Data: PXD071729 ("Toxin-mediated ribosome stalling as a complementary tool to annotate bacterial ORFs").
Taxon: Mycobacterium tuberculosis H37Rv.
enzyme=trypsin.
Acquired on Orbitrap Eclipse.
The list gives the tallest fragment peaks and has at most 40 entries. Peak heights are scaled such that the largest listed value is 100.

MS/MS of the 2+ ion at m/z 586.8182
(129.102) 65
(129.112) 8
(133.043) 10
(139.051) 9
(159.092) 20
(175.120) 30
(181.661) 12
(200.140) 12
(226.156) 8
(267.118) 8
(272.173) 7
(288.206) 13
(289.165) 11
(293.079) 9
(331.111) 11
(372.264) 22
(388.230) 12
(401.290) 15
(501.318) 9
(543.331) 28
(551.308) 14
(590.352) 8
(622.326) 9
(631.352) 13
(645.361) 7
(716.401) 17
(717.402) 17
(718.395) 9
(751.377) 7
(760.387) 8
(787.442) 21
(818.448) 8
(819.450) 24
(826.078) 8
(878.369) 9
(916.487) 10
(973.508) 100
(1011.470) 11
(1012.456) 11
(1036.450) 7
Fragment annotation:
y1	175.120
y2	288.206
y5	645.361
y6	716.401
y7	787.442
y8	916.487
y9	973.508
y10²⁺	551.308
b2	200.140
Candidate sequences:
* AKGEAAVEEIR (prob. 99%)
Elemental formula: C49H85N15O18
Calculated monoisotopic mass: 1171.6197 Da
Precursor error: +1.8 ppm
Backbone bonds with an ion: 8 of 10
Protein's organism: Mycobacterium tuberculosis
Observed mass: 1171.622 Da
Order taken from the database: V7-E9